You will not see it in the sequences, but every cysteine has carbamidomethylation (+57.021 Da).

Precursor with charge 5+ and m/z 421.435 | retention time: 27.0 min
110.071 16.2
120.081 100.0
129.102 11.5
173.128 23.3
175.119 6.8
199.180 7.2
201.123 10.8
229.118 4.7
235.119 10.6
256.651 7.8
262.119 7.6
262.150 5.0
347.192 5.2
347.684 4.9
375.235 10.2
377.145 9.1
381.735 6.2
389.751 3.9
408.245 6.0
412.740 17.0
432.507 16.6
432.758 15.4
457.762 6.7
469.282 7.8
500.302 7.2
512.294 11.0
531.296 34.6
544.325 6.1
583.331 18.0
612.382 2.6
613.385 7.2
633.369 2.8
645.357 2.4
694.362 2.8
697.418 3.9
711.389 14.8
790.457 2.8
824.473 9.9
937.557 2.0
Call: FNDPHVKTNLLLQAHLSR
ID confidence: secure, 99%
PTMs: none
Theoretical neutral mass: 2102.1385 Da
Intensity explained: 76%
Bonds covered: 12 of 17
Stretches of unproven order: F1-N2, P4-V6, T8-L10
Fragment ions:
- 110.071: imm H
- 120.081: imm F
- 173.128: int(LS-CO)
- 175.119: y1+
- 201.123: int(LS)
- 235.119: int(PH)
- 256.651: y4++
- 262.119: b2+
- 262.150: y2+
- 347.192: y6-H2O++
- 347.684: y6-NH3++
- 375.235: y3+
- 377.145: b3+
- 412.740: y7++
- 469.282: y8++
- 512.294: y4+
- 531.296: b14+++
- 583.331: y5+
- 633.369: y11++
- 694.362: y6-NH3+
- 697.418: y12++
- 711.389: y6+
- 824.473: y7+
- 937.557: y8+

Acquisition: Organism: Homo sapiens. TurboID streptavidin pull-down gel bands; reduction, alkylation, in-gel trypsin digestion. Enzyme used for proteolysis: trypsin. The technique used to fragment the peptides was HCD.